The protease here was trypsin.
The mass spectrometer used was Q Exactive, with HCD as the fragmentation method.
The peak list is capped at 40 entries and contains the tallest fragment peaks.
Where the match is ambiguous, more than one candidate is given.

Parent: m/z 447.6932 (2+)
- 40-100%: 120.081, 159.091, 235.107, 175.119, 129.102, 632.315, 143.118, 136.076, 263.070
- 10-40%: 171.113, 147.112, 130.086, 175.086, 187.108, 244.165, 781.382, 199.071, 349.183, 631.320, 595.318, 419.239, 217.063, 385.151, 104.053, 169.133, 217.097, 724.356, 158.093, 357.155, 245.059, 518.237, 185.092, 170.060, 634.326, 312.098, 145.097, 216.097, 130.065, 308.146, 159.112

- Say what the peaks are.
  175.119 [y1]; 349.183 [y3]; 632.315 [y5]; 263.070 [b2]; 158.093 [y1-NH3]; 308.146 [y5-NH3 2+]; 199.071 [b2-CH4SO]; 245.059 [b2-H2O]; 385.151 [b3-CH4SO]; 104.053 [imm(M)]; 159.091 [imm(W)]

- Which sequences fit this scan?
  M(+15.99)DWPSSR [90%]